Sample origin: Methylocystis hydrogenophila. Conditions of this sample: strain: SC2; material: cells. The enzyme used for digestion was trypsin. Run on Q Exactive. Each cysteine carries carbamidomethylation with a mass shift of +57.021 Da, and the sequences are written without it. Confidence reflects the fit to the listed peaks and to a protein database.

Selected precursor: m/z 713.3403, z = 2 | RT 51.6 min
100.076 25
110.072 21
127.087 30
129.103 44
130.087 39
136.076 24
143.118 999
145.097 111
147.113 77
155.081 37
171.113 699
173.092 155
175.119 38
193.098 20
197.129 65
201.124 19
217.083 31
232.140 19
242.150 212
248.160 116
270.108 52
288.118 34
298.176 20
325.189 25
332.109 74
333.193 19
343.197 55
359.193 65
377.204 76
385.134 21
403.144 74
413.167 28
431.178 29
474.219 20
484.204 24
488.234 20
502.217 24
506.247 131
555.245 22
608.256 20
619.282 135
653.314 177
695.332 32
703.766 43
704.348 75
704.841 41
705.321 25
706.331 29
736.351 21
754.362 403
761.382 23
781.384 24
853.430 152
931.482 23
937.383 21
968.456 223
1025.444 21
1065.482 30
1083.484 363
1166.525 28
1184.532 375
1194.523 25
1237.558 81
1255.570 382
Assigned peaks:
147.113: y1 +K
248.160: y2 +T
377.204: y3 +E
506.247: y4 +E
653.314: y5 +F
754.362: y6 +T
853.430: y7 +V
968.456: y8 +D
1083.484: y9 +D
1184.532: y10 +T
1255.570: y11 +A
171.113: b2 +GI
242.150: b3 +A
343.197: b4 +T
129.103: y1-H2O
130.087: y1-NH3
359.193: y3-H2O
488.234: y4-H2O
736.351: y6-H2O
1065.482: y9-H2O
1166.525: y10-H2O
1237.558: y11-H2O
619.282: y11-H2O 2+
325.189: b4-H2O
555.245: b6-H2O
143.118: a2
145.097: internal-AT-CO
155.081: internal-AT-H2O
173.092: internal-AT
201.124: internal-VT
217.083: internal-TD
270.108: internal-ATD-H2O
288.118: internal-ATD
332.109: internal-TDD
403.144: internal-ATDD
431.178: internal-TDDV
First choice: GIATDDVTFEETK
Certainty: confident, 99%
Chemical formula: C61H96N14O25
Bond coverage: 11 of 12
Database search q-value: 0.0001
Observed mass: 1424.666 Da
Order not shown by the fragments: G1-I2